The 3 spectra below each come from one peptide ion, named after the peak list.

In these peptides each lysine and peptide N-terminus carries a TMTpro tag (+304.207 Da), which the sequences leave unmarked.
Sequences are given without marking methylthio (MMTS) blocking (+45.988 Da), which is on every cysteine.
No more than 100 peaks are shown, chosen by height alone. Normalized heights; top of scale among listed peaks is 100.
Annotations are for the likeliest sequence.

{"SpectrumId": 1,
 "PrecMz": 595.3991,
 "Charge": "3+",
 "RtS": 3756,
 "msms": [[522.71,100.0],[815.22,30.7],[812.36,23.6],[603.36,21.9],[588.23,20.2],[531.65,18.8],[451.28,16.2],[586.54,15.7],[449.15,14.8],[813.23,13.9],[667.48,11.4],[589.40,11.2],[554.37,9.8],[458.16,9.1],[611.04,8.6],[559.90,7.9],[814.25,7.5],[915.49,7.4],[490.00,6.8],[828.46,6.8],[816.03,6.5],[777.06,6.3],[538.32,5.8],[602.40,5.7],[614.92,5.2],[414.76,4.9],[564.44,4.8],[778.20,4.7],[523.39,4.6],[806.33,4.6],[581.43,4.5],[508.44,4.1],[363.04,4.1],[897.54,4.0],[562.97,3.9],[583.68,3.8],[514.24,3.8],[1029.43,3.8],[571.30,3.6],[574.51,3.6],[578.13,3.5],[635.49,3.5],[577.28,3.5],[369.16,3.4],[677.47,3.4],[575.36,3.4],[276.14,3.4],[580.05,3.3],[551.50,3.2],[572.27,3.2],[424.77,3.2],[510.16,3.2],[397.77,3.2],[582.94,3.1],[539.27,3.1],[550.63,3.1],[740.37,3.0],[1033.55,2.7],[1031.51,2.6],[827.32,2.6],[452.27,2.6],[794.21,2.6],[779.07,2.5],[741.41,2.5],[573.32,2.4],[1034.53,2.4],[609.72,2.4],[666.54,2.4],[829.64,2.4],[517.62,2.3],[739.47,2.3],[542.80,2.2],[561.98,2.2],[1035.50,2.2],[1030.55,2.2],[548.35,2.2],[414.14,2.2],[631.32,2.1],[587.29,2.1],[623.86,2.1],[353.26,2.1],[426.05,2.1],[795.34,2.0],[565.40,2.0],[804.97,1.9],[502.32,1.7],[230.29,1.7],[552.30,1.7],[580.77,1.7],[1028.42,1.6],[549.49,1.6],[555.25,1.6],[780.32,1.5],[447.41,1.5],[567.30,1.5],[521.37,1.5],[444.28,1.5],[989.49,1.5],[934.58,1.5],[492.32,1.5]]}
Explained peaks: 451.28 y1+, 667.48 b6++, 554.37 b4++, 611.04 b5++, 564.44 y2+, 677.47 y3+, 452.27 y1+ isotope, 565.40 y2+ isotope, 934.58 y5+
Best hit: KLQELIK (90%)
Mods: only the fixed ones
Formula: C64[13C]21H149N13[15N]6O20

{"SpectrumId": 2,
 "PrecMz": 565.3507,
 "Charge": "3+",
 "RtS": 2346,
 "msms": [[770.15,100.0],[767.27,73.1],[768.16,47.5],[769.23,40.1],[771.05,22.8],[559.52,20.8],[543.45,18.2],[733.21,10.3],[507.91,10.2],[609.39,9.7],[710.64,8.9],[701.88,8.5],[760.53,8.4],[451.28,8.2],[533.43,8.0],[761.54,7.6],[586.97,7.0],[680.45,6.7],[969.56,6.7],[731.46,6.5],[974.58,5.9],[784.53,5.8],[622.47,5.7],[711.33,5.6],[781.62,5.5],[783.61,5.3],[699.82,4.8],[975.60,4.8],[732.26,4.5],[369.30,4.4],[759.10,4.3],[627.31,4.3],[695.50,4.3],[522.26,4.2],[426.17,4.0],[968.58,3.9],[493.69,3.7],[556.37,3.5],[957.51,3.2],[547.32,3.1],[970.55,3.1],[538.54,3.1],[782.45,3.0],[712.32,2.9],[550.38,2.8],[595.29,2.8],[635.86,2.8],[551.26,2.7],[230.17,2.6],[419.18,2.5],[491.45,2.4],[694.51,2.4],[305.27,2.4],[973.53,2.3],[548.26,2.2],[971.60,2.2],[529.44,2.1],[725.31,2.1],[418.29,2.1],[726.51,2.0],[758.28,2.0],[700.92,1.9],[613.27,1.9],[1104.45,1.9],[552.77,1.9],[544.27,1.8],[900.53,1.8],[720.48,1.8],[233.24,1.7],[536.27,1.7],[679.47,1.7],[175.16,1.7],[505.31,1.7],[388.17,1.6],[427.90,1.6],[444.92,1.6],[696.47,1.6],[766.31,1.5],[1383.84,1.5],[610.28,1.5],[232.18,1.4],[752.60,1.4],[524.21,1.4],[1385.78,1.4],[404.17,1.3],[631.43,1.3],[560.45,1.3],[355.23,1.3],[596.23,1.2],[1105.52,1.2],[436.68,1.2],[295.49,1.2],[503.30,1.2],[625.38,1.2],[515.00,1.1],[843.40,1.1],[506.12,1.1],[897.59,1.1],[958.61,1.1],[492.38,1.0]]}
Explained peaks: 559.52 prec-H2O+++, 543.45 b4++, 507.91 b3++, 609.39 y3+, 451.28 y1+, 586.97 b5++, 680.45 y4+, 622.47 b6++, 369.30 b1++, 522.26 y2+, 957.51 y6+, 305.27 y3++, 610.28 y3+ isotope, 958.61 y6+ isotope
Best hit: KNYASAK (90%)
Mods: only the fixed ones
Formula: C58[13C]21H131N13[15N]6O20

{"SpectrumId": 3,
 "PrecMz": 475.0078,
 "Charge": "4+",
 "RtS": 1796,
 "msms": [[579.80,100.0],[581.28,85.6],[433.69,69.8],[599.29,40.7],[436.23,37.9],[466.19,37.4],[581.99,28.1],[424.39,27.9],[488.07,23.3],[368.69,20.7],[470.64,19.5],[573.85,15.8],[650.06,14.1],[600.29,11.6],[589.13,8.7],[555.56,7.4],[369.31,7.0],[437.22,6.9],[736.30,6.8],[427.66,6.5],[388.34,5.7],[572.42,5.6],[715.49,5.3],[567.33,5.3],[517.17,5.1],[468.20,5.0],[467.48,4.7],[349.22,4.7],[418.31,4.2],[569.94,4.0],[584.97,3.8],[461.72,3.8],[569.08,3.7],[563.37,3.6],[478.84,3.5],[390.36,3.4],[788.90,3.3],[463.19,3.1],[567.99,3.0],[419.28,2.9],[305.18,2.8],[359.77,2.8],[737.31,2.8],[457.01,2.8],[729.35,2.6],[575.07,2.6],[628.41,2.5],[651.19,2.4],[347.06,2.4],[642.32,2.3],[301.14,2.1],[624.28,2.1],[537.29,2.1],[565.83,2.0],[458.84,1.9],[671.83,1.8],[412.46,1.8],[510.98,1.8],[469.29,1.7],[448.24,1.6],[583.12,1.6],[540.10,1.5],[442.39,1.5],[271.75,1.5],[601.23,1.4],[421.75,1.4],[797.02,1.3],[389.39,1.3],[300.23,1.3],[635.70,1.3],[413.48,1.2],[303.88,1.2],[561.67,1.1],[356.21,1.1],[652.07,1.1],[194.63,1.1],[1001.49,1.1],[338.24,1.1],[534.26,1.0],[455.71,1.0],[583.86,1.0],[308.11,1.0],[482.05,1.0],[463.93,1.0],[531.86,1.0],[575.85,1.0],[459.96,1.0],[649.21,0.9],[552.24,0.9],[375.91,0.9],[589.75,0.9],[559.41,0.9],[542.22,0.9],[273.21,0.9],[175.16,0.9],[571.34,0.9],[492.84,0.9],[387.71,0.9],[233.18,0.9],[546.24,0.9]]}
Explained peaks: 581.28 b5++, 433.69 b6+++, 599.29 y5+, 436.23 y4+, 488.07 b7+++, 368.69 y6++, 470.64 prec-H2O++++, 650.06 b6++, 600.29 y5+ isotope, 437.22 y4+ isotope, 736.30 y6+, 715.49 y10++, 468.20 b1+, 349.22 y3+, 418.31 y4-H2O+, 584.97 y7++, 737.31 y6+ isotope, 729.35 b4+, 628.41 y8++, 642.32 b3+, 624.28 b3-H2O+, 537.29 b2-H2O+, 469.29 b1+ isotope
Best hit: YSSSKHYSSSR (99%)
Mods: only the fixed ones
Formula: C70[13C]14H131N19[15N]4O26

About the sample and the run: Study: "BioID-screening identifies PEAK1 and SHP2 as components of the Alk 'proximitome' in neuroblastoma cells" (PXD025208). Organism: Homo sapiens. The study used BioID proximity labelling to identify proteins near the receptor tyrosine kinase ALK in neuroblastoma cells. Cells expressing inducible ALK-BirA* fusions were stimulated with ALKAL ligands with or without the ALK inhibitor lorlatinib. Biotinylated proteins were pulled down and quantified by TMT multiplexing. Sample conditions: strain: neuroblastoma cell line expressing inducible ALK-BirA*; material: cells; extract: streptavidin pull-down of biotinylated proteins. Protease for the digest: trypsin. The instrument in this experiment was Orbitrap Fusion Lumos; ions were fragmented by CID. Low-resolution MS/MS; allow 0.5 m/z on fragment masses.